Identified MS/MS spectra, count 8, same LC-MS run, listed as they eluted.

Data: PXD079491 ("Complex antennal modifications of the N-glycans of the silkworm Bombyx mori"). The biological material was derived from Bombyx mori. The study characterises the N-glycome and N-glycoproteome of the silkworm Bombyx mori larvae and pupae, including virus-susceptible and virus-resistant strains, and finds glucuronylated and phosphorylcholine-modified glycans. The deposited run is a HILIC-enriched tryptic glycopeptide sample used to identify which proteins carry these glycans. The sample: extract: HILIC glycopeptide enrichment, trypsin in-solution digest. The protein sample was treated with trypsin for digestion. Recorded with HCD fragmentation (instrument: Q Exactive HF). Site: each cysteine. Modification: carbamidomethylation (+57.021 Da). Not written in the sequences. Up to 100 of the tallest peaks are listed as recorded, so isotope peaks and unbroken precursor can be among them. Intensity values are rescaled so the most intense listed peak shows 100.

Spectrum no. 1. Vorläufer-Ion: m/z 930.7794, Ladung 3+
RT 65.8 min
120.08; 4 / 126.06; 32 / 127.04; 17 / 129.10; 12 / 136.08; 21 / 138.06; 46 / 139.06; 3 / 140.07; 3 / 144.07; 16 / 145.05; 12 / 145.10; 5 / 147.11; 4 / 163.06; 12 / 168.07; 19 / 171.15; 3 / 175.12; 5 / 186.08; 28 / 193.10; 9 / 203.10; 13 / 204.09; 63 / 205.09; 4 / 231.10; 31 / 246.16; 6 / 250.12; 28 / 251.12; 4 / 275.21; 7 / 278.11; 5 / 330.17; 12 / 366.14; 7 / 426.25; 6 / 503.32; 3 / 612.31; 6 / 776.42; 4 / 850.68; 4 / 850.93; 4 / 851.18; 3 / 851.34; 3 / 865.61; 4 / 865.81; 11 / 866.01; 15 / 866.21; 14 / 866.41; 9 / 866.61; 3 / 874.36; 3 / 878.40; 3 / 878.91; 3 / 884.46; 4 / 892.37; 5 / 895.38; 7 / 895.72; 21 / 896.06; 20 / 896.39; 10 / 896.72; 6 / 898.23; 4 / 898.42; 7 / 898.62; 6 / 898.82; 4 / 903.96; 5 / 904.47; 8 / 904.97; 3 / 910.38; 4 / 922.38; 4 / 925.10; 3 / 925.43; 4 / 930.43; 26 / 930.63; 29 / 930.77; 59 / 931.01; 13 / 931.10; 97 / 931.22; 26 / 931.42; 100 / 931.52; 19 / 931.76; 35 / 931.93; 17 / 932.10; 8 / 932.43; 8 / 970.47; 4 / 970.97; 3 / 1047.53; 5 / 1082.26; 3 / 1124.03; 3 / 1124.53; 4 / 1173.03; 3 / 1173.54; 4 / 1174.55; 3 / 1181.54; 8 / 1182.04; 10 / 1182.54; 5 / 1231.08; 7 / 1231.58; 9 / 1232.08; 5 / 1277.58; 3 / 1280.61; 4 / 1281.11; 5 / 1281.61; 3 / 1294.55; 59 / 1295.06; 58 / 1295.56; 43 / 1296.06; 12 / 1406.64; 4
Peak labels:
  129.10 y1-H2O+
  147.11 y1+
  203.10 a2+
  231.10 b2+
  275.21 y2+
  330.17 b3+
  503.32 y4+
  776.42 y7+
  904.47 y8+
  925.10 parent-NH3+++
  930.77 parent+++
  931.10 parent+++ M+1
  1124.03 y19++
  1124.53 y19++ M+1
  1173.03 y20-NH3++
  1173.54 y20-NH3++ M+1
  1181.54 y20++
  1182.04 y20++ M+1
  1182.54 y20++ M+2
  1231.08 y21++
  1231.58 y21++ M+1
  1232.08 y21++ M+2
  1277.58 y11+
  1280.61 y22++
  1281.11 y22++ M+1
  1281.61 y22++ M+2
  1406.64 y12+
Likeliest peptide: TEVVDNQEQNKVEEDEQSADIDKK [secure]
Intensity explained: 24%
Neutral mass: 2789.316 Da

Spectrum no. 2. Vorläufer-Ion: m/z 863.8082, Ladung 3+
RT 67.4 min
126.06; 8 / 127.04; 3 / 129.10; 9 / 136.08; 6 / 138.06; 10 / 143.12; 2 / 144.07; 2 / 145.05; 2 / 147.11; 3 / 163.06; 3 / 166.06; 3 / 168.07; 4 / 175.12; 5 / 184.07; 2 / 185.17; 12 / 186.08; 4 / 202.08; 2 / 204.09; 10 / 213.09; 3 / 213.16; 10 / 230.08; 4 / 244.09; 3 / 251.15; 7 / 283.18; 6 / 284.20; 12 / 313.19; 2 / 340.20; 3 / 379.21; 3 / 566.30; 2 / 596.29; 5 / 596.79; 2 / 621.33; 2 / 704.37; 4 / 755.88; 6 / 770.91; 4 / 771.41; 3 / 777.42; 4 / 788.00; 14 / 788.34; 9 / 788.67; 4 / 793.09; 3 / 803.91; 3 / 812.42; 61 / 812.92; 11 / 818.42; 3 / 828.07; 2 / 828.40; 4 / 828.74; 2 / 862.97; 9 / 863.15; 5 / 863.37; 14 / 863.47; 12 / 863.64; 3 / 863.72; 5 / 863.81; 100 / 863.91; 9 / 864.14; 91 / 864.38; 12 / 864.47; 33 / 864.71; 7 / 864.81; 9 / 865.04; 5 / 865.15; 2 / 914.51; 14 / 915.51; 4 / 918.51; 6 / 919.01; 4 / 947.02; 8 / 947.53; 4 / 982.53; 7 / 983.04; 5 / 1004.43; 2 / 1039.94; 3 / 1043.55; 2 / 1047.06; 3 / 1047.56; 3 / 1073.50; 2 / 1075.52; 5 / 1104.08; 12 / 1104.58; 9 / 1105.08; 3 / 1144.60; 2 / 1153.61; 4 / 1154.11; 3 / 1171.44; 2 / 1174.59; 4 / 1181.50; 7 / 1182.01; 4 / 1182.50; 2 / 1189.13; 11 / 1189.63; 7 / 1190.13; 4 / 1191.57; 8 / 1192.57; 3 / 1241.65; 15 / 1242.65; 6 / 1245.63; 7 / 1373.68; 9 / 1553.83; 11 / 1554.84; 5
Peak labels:
  175.12 y1+
  185.17 a2+
  213.16 b2+
  283.18 internal PGK
  284.20 b3+
  313.19 internal KPS
  340.20 internal GPGK
  621.33 y11++
  704.37 y6+
  777.42 y14++
  793.09 y23+++
  863.81 parent+++
  864.14 parent+++ M+1
  864.47 parent+++ M+2
  864.81 parent+++ M+3
  914.51 y8+
  915.51 y8+ M+1
  918.51 y17++
  919.01 y17++ M+1
  947.02 y18++
  982.53 y19++
  983.04 y19++ M+1
  1043.55 y9+
  1047.06 y20++
  1047.56 y20++ M+1
  1104.08 y21++
  1104.58 y21++ M+1
  1105.08 y21++ M+2
  1144.60 y10+
  1153.61 y22++
  1154.11 y22++ M+1
  1189.13 y23++
  1189.63 y23++ M+1
  1190.13 y23++ M+2
  1241.65 y11+
  1242.65 y11+ M+1
  1553.83 y14+
  1554.84 y14+ M+1
Likeliest peptide: VIAVNEAGPGKPSKPTEPITAQTQR [secure]
Intensity explained: 54%
Neutral mass: 2588.403 Da

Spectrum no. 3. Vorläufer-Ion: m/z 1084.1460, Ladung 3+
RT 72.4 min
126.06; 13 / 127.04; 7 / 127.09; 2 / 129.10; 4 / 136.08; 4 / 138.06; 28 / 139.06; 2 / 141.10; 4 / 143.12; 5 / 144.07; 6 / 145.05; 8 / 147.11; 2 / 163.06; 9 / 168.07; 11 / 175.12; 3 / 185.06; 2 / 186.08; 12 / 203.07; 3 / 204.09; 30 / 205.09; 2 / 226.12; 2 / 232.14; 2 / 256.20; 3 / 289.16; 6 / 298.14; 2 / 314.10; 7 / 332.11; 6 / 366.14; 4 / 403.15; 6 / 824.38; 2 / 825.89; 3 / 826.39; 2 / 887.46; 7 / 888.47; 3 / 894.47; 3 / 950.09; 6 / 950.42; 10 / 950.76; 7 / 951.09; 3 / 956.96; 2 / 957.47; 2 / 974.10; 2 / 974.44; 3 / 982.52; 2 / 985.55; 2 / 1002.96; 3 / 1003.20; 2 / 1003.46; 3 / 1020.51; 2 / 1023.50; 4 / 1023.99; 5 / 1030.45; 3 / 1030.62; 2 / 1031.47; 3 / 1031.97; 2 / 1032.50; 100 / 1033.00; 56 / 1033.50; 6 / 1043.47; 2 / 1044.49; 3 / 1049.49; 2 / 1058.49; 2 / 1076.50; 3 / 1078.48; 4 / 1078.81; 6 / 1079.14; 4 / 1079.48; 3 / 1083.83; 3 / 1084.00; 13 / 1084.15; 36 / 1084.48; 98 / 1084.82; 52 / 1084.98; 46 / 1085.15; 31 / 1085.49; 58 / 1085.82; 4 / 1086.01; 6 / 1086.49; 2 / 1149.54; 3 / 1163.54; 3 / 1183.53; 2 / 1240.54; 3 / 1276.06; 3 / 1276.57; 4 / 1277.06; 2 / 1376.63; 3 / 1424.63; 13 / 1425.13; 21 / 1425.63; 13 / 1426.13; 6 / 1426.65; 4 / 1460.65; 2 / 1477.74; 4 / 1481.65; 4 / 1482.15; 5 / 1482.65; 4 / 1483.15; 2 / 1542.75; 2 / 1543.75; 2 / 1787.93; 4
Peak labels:
  129.10 y1-H2O+
  147.11 y1+
  185.06 b2-H2O+
  203.07 b2+
  314.10 b3-H2O+
  332.11 b3+
  403.15 b4+
  887.46 y8+
  888.47 y8+ M+1
  1240.54 y23++
  1276.06 y24++
  1276.57 y24++ M+1
  1277.06 y24++ M+2
  1424.63 y27++
  1425.13 y27++ M+1
  1425.63 y27++ M+2
  1426.13 y27++ M+3
  1542.75 y14+
  1543.75 y14+ M+1
Likeliest peptide: DSEAPAEADATMDTSESPETAEQPADDSVRK [secure]
Intensity explained: 12%
Neutral mass: 3249.416 Da

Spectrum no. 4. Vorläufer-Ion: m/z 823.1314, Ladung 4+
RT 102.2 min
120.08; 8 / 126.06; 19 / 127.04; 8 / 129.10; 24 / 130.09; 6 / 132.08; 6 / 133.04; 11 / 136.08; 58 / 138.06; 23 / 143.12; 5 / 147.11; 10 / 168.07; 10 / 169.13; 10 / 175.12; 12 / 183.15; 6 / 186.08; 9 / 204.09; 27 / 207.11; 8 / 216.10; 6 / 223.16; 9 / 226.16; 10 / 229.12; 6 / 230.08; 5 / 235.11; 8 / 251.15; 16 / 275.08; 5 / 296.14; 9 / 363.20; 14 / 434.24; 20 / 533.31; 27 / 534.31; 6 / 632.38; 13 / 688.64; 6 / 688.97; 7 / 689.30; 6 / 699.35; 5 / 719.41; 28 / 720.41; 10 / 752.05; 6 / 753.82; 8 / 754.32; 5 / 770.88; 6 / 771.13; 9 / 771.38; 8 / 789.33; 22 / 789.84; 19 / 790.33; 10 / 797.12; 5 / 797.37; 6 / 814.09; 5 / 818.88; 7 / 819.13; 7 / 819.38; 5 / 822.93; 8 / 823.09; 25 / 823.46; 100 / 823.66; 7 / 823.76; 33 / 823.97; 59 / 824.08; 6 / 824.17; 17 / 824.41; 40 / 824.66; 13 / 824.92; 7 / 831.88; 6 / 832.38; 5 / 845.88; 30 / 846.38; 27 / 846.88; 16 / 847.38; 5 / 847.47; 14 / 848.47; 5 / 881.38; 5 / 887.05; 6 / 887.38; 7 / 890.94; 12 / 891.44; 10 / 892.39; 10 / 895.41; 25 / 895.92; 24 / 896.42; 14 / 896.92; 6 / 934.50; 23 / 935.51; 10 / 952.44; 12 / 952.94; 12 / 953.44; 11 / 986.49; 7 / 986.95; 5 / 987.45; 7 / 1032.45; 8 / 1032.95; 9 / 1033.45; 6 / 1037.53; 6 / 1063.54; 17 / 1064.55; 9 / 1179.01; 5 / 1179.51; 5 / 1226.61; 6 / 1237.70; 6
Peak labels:
  133.04 Imm-C(cam)
  136.08 Imm-Y
  175.12 y1+
  216.10 internal SQ
  223.16 a2+
  251.15 b2+
  275.08 internal NC
  363.20 y3+
  434.24 y4+
  533.31 y5+
  534.31 y5+ M+1
  632.38 y6+
  688.64 b19+++
  688.97 b19+++ M+1
  689.30 b19+++ M+2
  719.41 y7+
  720.41 y7+ M+1
  753.82 b14++
  754.32 b14++ M+1
  789.33 b15++
  789.84 b15++ M+1
  790.33 b15++ M+2
  818.88 parent-NH3++++
  819.13 parent-NH3++++ M+1
  819.38 parent-NH3++++ M+2
  845.88 b16++
  846.38 b16++ M+1
  846.88 b16++ M+2
  847.38 b16++ M+3
  847.47 y8+
  848.47 y8+ M+1
  895.41 b17++
  895.92 b17++ M+1
  896.42 b17++ M+2
  896.92 b17++ M+3
  934.50 y9+
  935.51 y9+ M+1
  952.44 b18++
  952.94 b18++ M+1
  953.44 b18++ M+2
  1032.45 b19++
  1032.95 b19++ M+1
  1033.45 b19++ M+2
  1063.54 y10+
  1064.55 y10+ M+1
  1226.61 y11+
Likeliest peptide: HLAVCTCPSGHNGDALVNCYESQSVVASTR [secure]
Intensity explained: 48%
Neutral mass: 3288.496 Da

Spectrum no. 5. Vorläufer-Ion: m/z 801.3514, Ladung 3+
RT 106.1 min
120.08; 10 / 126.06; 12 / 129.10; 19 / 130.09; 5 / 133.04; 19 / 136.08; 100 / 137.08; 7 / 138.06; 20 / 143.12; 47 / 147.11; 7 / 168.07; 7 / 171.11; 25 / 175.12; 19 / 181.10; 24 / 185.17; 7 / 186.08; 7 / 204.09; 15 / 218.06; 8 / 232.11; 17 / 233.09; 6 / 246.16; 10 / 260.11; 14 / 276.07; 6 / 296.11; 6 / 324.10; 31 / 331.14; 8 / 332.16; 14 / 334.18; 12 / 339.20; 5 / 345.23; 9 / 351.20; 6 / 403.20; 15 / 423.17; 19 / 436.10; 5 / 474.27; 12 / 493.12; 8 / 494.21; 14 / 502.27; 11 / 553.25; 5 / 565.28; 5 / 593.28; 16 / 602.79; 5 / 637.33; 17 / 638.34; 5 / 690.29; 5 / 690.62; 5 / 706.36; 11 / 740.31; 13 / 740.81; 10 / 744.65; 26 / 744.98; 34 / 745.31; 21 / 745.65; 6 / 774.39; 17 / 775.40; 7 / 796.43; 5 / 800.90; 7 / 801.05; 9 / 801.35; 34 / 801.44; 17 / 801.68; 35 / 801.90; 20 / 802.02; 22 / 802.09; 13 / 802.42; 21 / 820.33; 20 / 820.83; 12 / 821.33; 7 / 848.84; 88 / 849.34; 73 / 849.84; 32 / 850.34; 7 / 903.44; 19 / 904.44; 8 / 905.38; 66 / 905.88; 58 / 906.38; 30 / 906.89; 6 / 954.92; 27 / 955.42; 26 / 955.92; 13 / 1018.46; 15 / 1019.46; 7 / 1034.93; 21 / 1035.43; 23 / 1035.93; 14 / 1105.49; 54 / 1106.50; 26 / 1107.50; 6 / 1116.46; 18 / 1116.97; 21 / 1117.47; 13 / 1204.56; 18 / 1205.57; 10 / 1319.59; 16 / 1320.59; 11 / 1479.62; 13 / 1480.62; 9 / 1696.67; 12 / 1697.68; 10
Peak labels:
  133.04 Imm-C(cam)
  136.08 Imm-Y
  137.08 Imm-Y M+1
  143.12 a2+
  171.11 b2+
  175.12 y1+
  218.06 internal GC
  232.11 internal CV-CO
  246.16 y2+
  260.11 internal CV
  276.07 internal CD
  296.11 internal YC-CO
  324.10 internal YC
  331.14 internal IGC
  334.18 b3+
  345.23 y3+
  423.17 internal VYC
  436.10 internal CCD
  474.27 y4+
  493.12 internal GCCD
  494.21 b4+
  553.25 y9++
  565.28 a5+
  593.28 b5+
  602.79 y10++
  637.33 y5+
  638.34 y5+ M+1
  690.29 y17+++
  690.62 y17+++ M+1
  706.36 b6+
  740.31 y12++
  740.81 y12++ M+1
  744.65 y18+++
  744.98 y18+++ M+1
  745.31 y18+++ M+2
  745.65 y18+++ M+3
  774.39 y6+
  775.40 y6+ M+1
  801.35 parent+++
  801.68 parent+++ M+1
  802.02 parent+++ M+2
  820.33 y13++
  820.83 y13++ M+1
  821.33 y13++ M+2
  848.84 y14++
  849.34 y14++ M+1
  849.84 y14++ M+2
  850.34 y14++ M+3
  903.44 y7+
  904.44 y7+ M+1
  905.38 y15++
  905.88 y15++ M+1
  906.38 y15++ M+2
  906.89 y15++ M+3
  954.92 y16++
  955.42 y16++ M+1
  955.92 y16++ M+2
  1018.46 y8+
  1019.46 y8+ M+1
  1034.93 y17++
  1035.43 y17++ M+1
  1035.93 y17++ M+2
  1105.49 y9+
  1106.50 y9+ M+1
  1107.50 y9+ M+2
  1116.46 y18++
  1116.97 y18++ M+1
  1117.47 y18++ M+2
  1204.56 y10+
  1205.57 y10+ M+1
  1319.59 y11+
  1320.59 y11+ M+1
  1479.62 y12+
  1480.62 y12+ M+1
  1696.67 y14+
  1697.68 y14+ M+1
Likeliest peptide: AVYCVIGCCDVSDEHYEVAR [secure]
Intensity explained: 84%
Neutral mass: 2401.032 Da

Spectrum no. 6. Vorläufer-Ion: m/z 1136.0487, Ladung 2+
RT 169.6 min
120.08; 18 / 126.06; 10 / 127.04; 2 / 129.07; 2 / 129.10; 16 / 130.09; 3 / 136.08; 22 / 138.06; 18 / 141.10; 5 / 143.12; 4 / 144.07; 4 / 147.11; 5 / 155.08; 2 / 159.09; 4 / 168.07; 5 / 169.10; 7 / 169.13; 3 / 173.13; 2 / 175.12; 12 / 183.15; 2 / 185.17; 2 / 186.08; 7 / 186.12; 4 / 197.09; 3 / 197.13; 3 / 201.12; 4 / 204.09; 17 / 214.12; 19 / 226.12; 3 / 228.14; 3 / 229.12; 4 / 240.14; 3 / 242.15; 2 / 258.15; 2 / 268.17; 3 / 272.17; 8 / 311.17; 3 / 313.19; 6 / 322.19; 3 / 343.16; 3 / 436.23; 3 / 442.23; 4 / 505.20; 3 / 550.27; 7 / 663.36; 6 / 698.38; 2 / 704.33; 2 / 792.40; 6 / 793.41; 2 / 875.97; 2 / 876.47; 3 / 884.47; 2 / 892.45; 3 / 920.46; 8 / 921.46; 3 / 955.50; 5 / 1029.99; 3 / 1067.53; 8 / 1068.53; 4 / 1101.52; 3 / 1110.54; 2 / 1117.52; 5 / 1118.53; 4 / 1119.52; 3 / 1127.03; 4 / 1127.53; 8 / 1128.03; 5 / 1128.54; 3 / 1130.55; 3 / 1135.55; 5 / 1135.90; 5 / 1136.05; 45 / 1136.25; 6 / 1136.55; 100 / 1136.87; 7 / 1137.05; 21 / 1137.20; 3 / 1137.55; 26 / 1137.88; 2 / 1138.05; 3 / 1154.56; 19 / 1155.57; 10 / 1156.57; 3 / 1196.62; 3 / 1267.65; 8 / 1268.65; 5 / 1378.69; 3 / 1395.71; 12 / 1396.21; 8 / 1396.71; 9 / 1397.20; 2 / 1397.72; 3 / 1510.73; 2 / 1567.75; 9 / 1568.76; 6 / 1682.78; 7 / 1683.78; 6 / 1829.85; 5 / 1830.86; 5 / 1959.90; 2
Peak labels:
  120.08 Imm-F
  173.13 internal LS-CO
  175.12 y1+
  186.12 a2+
  197.09 b2-NH3+
  201.12 internal LS
  214.12 b2+
  228.14 internal LN
  229.12 internal VE
  242.15 internal QL
  313.19 b3+
  322.19 y2+
  343.16 internal NVE
  436.23 y3+
  442.23 b4+
  550.27 y4+
  663.36 y5+
  704.33 b6+
  792.40 y6+
  793.41 y6+ M+1
  920.46 y7+
  921.46 y7+ M+1
  1067.53 y8+
  1068.53 y8+ M+1
  1117.52 b10+
  1118.53 b10+ M+1
  1119.52 b10+ M+2
  1127.03 parent-H2O++
  1127.53 parent-NH3++
  1128.03 parent-NH3++ M+1
  1128.54 parent-NH3++ M+2
  1136.05 parent++
  1136.55 parent++ M+1
  1137.05 parent++ M+2
  1137.55 parent++ M+3
  1154.56 y9+
  1155.57 y9+ M+1
  1156.57 y9+ M+2
  1267.65 y10+
  1268.65 y10+ M+1
  1378.69 y11-NH3+
  1395.71 y11+
  1396.71 y11+ M+1
  1397.72 y11+ M+2
  1510.73 y12+
  1567.75 y13+
  1568.76 y13+ M+1
  1682.78 y14+
  1683.78 y14+ M+1
  1829.85 y15+
  1830.86 y15+ M+1
Likeliest peptide: VNVEFDGDQLSFQELNNFR [secure]
Intensity explained: 66%
Neutral mass: 2270.083 Da

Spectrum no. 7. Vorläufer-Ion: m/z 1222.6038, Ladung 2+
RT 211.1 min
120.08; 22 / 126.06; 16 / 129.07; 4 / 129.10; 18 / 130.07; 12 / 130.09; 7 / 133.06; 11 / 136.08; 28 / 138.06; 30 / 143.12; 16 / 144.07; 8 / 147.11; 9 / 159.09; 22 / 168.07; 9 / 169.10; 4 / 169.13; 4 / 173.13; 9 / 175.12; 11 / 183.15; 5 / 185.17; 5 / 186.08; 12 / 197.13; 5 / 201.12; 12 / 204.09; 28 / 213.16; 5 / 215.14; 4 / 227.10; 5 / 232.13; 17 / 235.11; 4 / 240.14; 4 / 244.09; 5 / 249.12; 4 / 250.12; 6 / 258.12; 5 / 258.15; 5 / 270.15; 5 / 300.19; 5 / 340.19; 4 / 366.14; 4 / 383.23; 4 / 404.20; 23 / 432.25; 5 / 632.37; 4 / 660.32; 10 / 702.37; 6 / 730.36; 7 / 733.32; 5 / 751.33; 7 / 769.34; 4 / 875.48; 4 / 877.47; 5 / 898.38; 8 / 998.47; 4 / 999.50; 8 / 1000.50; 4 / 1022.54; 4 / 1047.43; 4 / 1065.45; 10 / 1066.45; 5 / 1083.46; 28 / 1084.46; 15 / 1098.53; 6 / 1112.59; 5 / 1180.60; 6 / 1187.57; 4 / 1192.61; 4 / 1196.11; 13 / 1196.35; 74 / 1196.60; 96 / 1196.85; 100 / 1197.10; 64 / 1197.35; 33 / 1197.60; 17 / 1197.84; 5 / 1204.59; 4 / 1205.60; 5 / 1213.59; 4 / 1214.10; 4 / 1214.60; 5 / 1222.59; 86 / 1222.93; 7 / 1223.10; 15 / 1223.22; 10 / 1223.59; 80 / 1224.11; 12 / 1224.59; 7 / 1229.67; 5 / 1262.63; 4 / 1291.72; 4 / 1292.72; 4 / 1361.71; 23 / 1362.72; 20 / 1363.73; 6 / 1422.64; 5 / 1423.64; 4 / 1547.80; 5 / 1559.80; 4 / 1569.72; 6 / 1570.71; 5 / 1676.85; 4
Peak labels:
  120.08 Imm-F
  133.06 y1+
  136.08 Imm-Y
  159.09 Imm-W
  232.13 y2+
  235.11 b2+
  300.19 internal SIV
  340.19 internal PEL
  432.25 y4+
  632.37 y6+
  730.36 internal PELFGW
  751.33 b8-H2O+
  769.34 b8+
  875.48 y8+
  898.38 b9+
  1022.54 y9+
  1065.45 b11-H2O+
  1066.45 b11-H2O+ M+1
  1083.46 b11+
  1084.46 b11+ M+1
  1213.59 parent-H2O++
  1214.10 parent-H2O++ M+1
  1214.60 parent-H2O++ M+2
  1222.59 parent++
  1223.10 parent++ M+1
  1361.71 y12+
  1362.72 y12+ M+1
  1363.73 y12+ M+2
  1422.64 b14+
  1423.64 b14+ M+1
  1569.72 b15+
  1570.71 b15+ M+1
Likeliest peptide: AYSSSSSVEGQPELFGWSISIVN [probable]
Intensity explained: 30%
Neutral mass: 2443.193 Da

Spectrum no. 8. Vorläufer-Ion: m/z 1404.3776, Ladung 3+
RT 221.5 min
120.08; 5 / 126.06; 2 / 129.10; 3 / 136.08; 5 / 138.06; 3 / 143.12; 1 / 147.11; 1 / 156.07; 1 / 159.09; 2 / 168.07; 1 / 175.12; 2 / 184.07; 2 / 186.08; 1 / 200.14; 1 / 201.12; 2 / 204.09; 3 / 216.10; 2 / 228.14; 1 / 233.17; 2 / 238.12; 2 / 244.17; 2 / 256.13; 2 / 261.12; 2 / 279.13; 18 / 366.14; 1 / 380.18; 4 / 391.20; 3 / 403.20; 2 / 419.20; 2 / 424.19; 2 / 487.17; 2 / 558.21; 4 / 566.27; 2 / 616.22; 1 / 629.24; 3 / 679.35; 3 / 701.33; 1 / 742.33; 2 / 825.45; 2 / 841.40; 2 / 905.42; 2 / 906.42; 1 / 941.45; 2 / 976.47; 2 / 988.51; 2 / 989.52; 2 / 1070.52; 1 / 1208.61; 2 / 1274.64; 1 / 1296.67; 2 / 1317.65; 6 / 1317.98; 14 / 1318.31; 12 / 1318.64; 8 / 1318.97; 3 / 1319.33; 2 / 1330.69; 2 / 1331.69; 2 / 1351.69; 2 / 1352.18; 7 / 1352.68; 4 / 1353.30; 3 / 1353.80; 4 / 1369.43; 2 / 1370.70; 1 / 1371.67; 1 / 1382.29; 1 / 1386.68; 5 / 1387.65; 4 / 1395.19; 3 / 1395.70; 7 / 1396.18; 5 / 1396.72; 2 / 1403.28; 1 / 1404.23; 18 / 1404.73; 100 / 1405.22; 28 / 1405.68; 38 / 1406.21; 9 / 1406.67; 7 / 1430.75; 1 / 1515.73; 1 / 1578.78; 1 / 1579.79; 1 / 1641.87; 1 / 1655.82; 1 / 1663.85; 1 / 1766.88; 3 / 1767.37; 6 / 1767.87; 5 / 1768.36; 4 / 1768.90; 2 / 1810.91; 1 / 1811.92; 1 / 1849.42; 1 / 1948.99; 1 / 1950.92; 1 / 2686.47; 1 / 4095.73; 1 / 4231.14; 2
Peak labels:
  120.08 Imm-F
  129.10 y1-H2O+
  136.08 Imm-Y
  147.11 y1+
  233.17 a2+
  244.17 y2+
  679.35 b6+
  1070.52 y8+
  1317.65 y33+++
  1317.98 y33+++ M+1
  1318.31 y33+++ M+2
  1318.64 y33+++ M+3
  1330.69 y10+
  1331.69 y10+ M+1
  1663.85 y13+
  1766.88 y29++
  1767.37 y29++ M+1
  1767.87 y29++ M+2
  1768.36 y29++ M+3
  1810.91 y14+
  1811.92 y14+ M+1
Likeliest peptide: FIPSAYPYYVSSFSMMIGVFLFSFVFLYYKEDQPK [probable]
Intensity explained: 20%
Neutral mass: 4210.111 Da